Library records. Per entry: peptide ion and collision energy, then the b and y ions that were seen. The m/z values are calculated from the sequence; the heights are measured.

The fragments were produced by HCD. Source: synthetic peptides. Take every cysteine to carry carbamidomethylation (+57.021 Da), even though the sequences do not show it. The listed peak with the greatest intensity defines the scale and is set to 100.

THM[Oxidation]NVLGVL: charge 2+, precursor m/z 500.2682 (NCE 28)
132.10[36] [y1]
231.17[11] [y2]
239.11[3] [b2]
288.19[3] [y3]
300.13[5] [b5^2]
356.68[3] [b6^2]
385.19[14] [b7^2]
386.15[4] [b3]
434.72[3] [b8^2]
500.19[5] [b4]
500.34[18] [y5]
599.26[28] [b5]
712.34[21] [b6]
769.37[100] [b7]
868.43[32] [b8]

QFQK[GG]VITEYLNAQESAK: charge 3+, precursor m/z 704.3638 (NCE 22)
147.11[6] [y1]
218.15[3] [y2]
276.13[6] [b2]
305.18[9] [y3]
373.20[3] [b5^2]
374.19[2] [y7^2]
404.19[4] [b3]
429.75[5] [b6^2]
430.73[8] [y8^2]
434.22[10] [y4]
480.27[5] [b7^2]
512.26[12] [y9^2]
544.79[11] [b8^2]
562.28[19] [y5]
576.78[5] [y10^2]
626.32[17] [b9^2]
627.30[17] [y11^2]
633.32[30] [y6]
646.33[3] [b4]
682.86[7] [b10^2]
683.85[8] [y12^2]
739.89[2] [b11^2]
745.40[10] [b5]
747.36[100] [y7]
775.40[3] [b12^2]
854.45[5] [y14^2]
858.48[9] [b6]
860.45[52] [y8]
918.48[5] [y15^2]
947.47[1] [b15^2]
959.53[3] [b7]
992.01[1] [y16^2]
1023.51[32] [y9]
1088.57[5] [b8]
1152.55[14] [y10]
1251.64[3] [b9]
1253.60[15] [y11]
1366.68[2] [y12]

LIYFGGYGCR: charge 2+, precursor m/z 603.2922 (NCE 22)
175.12[1] [y1]
227.18[48] [b2]
390.24[22] [b3]
392.17[6] [y3]
408.68[2] [y7^2]
490.21[45] [y8^2]
537.31[4] [b4]
546.75[3] [y9^2]
555.23[4] [y4]
612.26[11] [y5]
669.28[54] [y6]
814.41[1] [b7]
816.35[45] [y7]
979.41[100] [y8]
1092.49[3] [y9]

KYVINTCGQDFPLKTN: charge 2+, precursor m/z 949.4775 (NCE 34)
133.06[8] [y1]
234.11[30] [y2]
292.17[30] [b2]
362.20[100] [y3]
391.23[70] [b3]
475.29[8] [y4]
504.32[43] [b4]
572.34[95] [y5]
590.28[5] [y10^2]
618.36[22] [b5]
719.41[59] [y6]
834.44[5] [y7]
879.44[8] [b7]
883.45[14] [b15^2]
1019.52[8] [y9]
1064.52[11] [b9]
1280.59[11] [y11]
1326.61[35] [b11]
1394.64[14] [y12]

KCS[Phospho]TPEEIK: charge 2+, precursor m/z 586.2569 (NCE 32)
147.11[92] [y1]
260.20[100] [y2]
289.13[43] [b2]
389.24[16] [y3]
456.13[4] [b3]
557.18[10] [b4]
615.33[66] [y5]
716.38[51] [y6]
783.27[21] [b6]
883.38[17] [y7]
912.32[57] [b7]
1025.40[18] [b8]
1043.41[16] [y8]

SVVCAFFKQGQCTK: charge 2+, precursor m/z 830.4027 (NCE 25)
147.11[3] [y1]
187.11[22] [b2]
248.16[8] [y2]
286.18[12] [b3]
408.19[15] [y3]
446.21[8] [b4]
517.24[13] [b5]
536.25[6] [y4]
572.28[3] [y9^2]
593.27[27] [y5]
607.80[6] [y10^2]
664.31[14] [b6]
687.82[60] [y11^2]
721.33[28] [y6]
737.35[100] [y12^2]
757.35[2] [b13^2]
811.38[10] [b7]
849.42[35] [y7]
939.48[3] [b8]
996.49[47] [y8]
1067.53[13] [b9]
1124.56[2] [b10]
1143.56[35] [y9]
1214.60[24] [y10]
1252.61[7] [b11]
1374.63[25] [y11]
1412.64[4] [b12]
1473.70[3] [y12]
1513.69[3] [b13]

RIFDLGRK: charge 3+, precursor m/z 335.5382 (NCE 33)
147.11[30] [y1]
180.62[2] [y3^2]
237.16[20] [y4^2]
270.19[59] [b2]
303.21[5] [y2]
360.24[100] [y3]
417.26[30] [b3]
473.32[32] [y4]
532.29[74] [b4]
588.35[13] [y5]

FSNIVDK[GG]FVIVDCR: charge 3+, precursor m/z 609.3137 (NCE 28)
175.12[2] [y1]
235.11[9] [b2]
275.13[2] [y4^2]
331.67[6] [y5^2]
335.15[27] [y2]
349.15[14] [b3]
450.18[27] [y3]
459.74[1] [b7^2]
462.23[14] [b4]
549.24[64] [y4]
561.30[9] [b5]
575.81[6] [y8^2]
582.81[2] [b9^2]
633.32[5] [y9^2]
662.33[100] [y5]
676.33[4] [b6]
682.85[11] [y10^2]
739.40[6] [y11^2]
761.40[33] [y6]
796.42[9] [y12^2]
839.93[6] [y13^2]
908.47[13] [y7]
918.47[7] [b7]
1065.54[15] [b8]
1150.60[2] [y8]
1164.60[11] [b9]
1265.63[3] [y9]
1364.70[2] [y10]

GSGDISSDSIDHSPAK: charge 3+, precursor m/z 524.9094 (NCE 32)
145.06[31] [b2]
147.11[13] [y1]
202.08[1] [b3]
218.15[3] [y2]
270.15[4] [y5^2]
315.20[17] [y3]
317.11[17] [b4]
327.66[2] [y6^2]
402.23[12] [y4]
427.72[11] [y8^2]
430.19[4] [b5]
485.24[8] [y9^2]
528.75[24] [y10^2]
539.29[12] [y5]
572.27[100] [y11^2]
628.81[28] [y12^2]
654.32[19] [y6]
686.32[13] [y13^2]
714.83[36] [y14^2]
767.40[7] [y7]
854.44[11] [y8]
969.46[9] [y9]
1056.50[12] [y10]
1143.53[14] [y11]

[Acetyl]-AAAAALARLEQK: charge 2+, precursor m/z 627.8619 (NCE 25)
147.11[34] [y1]
185.09[48] [b2]
256.13[93] [b3]
275.17[43] [y2]
327.17[100] [b4]
398.20[82] [b5]
404.21[16] [y3]
429.26[4] [y7^2]
464.78[18] [y8^2]
490.78[7] [b10^2]
500.30[30] [y9^2]
511.29[23] [b6]
517.30[13] [y4]
535.82[34] [y10^2]
571.34[38] [y11^2]
582.32[7] [b7]
673.40[23] [y5]
738.43[15] [b8]
744.44[52] [y6]
851.51[19] [b9]
857.52[60] [y7]
928.56[62] [y8]
980.55[71] [b10]
999.59[42] [y9]
1070.63[7] [y10]
1108.61[35] [b11]

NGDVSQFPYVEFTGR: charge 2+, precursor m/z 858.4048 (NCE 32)
172.07[26] [b2]
175.12[3] [y1]
232.14[3] [y2]
287.10[41] [b3]
333.19[4] [y3]
386.17[8] [b4]
473.20[3] [b5]
480.26[12] [y4]
484.75[3] [y8^2]
601.26[2] [b6]
609.30[13] [y5]
708.37[5] [y6]
748.33[3] [b7]
871.43[5] [y7]
968.48[100] [y8]
1115.55[41] [y9]
1243.61[15] [y10]
1330.64[44] [y11]
1429.71[6] [y12]

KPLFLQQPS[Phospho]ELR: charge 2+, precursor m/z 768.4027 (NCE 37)
175.12[87] [y1]
226.15[45] [b2]
288.20[100] [y2]
339.24[48] [b3]
486.31[35] [b4]
855.51[26] [b7]

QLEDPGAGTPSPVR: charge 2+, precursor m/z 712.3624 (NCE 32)
175.12[4] [y1]
242.15[8] [b2]
371.19[4] [b3]
371.24[3] [y3]
458.27[1] [y4]
469.76[15] [y10^2]
486.22[3] [b4]
555.32[23] [y5]
656.37[4] [y6]
713.39[23] [y7]
784.43[8] [y8]
841.45[13] [y9]
938.51[100] [y10]
1053.53[12] [y11]
1182.57[15] [y12]
1295.66[2] [y13]